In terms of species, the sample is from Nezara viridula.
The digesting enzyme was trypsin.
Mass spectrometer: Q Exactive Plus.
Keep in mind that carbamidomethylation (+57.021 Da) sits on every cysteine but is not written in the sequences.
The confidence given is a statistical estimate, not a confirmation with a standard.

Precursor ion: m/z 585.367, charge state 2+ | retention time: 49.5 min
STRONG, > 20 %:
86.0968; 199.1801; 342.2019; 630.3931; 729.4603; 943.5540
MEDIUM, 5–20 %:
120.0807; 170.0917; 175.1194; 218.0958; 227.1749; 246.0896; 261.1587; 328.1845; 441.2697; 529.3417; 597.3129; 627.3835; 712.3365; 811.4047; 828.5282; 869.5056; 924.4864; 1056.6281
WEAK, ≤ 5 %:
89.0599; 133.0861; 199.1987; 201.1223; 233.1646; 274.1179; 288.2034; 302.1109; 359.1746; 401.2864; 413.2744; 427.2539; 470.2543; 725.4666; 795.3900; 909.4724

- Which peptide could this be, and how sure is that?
    IIDVVTQLLR 0.99

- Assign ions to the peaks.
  {"Imm-L/I": 86.0968, "y8": 943.5540, "a2": 199.1801, "y6": 729.4603, "b3": 342.2019, "y5": 630.3931, "b2": 227.1749, "y7": 828.5282, "y1": 175.1194, "y4": 529.3417, "internal-IDV": 328.1845, "b4": 441.2697, "y3": 401.2864, "a4": 413.2744, "y2": 288.2034, "internal-IDVV": 427.2539, "internal-VT": 201.1223}